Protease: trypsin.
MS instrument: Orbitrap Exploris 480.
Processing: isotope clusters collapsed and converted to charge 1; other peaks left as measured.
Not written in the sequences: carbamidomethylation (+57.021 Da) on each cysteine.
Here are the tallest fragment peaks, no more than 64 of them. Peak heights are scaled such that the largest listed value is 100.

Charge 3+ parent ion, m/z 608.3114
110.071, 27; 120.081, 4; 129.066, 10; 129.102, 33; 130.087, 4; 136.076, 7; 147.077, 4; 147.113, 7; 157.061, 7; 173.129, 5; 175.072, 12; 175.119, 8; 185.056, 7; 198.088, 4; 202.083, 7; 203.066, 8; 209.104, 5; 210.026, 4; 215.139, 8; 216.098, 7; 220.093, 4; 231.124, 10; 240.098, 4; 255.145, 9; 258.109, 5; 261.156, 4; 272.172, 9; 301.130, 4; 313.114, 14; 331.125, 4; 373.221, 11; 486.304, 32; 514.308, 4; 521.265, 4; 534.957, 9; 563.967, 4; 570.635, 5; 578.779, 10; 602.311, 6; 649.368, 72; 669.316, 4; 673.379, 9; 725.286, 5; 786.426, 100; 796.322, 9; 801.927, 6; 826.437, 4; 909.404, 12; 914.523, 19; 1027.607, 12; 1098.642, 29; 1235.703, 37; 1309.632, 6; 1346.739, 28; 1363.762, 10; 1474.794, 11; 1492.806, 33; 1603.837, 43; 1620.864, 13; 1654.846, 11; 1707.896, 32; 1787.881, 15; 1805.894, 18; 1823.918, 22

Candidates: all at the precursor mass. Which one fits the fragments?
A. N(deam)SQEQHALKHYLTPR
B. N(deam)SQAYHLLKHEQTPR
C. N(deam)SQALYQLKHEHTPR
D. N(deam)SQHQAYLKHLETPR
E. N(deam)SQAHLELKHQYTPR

Chosen: A (N(deam)SQEQHALKHYLTPR).

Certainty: probable, 90%
Runners-up: NSQ(deam)EQHALKHYLTPR [outside chance, 5%]
Fragment matches, assuming the first:
y1	175.119
y2	272.172
y3	373.221
y4	486.304
y5	649.368
y6	786.426
y7	914.523
y8	1027.607
y8++	514.308
y9	1098.642
y10	1235.703
y11	1363.762
y12	1492.806
y13	1620.864
y14	1707.896
b2	203.066
b3	331.125
b6	725.286
b7	796.322
b8	909.404
b11++	669.316
y2-NH3	255.145
y11-NH3	1346.739
y11-H2O++	673.379
y12-H2O	1474.794
y13-NH3	1603.837
y13-H2O++	801.927
b2-H2O	185.056
b3-H2O	313.114
b10-H2O++	578.779
a2	175.072
precursor-H2O+++	602.311
internal SQ-H2O	198.088
internal HA	209.104
internal LT	215.139
internal SQ	216.098
internal QE-H2O	240.098
internal QE	258.109
internal HY	301.130
Imm-H	110.071
Imm-Y	136.076